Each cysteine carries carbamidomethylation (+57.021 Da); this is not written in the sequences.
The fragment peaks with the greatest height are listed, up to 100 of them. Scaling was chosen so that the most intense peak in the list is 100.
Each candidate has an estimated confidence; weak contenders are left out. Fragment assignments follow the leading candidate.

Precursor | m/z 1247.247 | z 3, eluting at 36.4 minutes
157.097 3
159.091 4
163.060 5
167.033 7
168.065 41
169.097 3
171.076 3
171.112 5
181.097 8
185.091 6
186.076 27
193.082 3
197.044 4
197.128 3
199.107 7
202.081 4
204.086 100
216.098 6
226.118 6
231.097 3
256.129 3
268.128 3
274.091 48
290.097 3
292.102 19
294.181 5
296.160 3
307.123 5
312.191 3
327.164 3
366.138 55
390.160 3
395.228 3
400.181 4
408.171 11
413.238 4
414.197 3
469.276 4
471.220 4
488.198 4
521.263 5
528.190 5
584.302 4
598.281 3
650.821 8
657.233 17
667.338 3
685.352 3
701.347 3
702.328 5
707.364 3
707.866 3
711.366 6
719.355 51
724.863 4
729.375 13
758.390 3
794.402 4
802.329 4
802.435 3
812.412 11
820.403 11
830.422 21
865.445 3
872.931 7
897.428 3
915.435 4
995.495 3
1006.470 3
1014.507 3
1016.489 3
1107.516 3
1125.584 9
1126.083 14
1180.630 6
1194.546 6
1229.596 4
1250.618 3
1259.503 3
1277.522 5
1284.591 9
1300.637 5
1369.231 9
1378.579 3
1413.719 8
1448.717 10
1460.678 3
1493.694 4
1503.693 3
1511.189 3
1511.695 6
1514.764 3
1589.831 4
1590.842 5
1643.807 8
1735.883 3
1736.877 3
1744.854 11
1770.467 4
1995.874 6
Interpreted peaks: 193.082 y2 | 307.123 y3 | 408.171 y4 | 719.355 y7 | 820.403 y8 | 1006.470 y10 | 1107.516 y11 | 1194.546 y12 | 1995.874 y19 | 185.091 b2 | 256.129 b3 | 414.197 b5 | 729.375 b8 | 830.422 b9 | 1014.507 b11 | 1229.596 b13 | 1300.637 b14 | 1413.719 b15 | 1514.764 b16 | 1643.807 b17 | 1744.854 b18 | 290.097 y3-NH3 | 390.160 y4-H2O | 701.347 y7-H2O | 702.328 y7-NH3 | 598.281 b7-H2O | 711.366 b8-H2O | 812.412 b9-H2O | 157.097 a2 | 226.118 internal-PAG | 294.181 internal-LTP-H2O | 312.191 internal-LTP | 327.164 internal-PAGT | 400.181 internal-PSSQ | 413.238 internal-TLTP | 471.220 internal-PSSQA | 488.198 internal-PTSSD | 584.302 internal-PSSQAL | 159.091 imm W
Leading candidate: SPAGTTTLTPSSQALTETPTSSDWQSTDATPTLTNSS, probability 99%
PTMs: none
Calculated monoisotopic mass: 3738.7232 Da
Intensity explained: 32%
Bond coverage: 20 of 36
Precursor neutral mass: 3738.719 Da

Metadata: Proteins digested either in solution (ISD) or by protein aggregation capture (PAC); optional plasma pretreatments coded SMSC and RPR; LC-MS/MS proteomics. Digested with trypsin. Note that fragmentation was by HCD.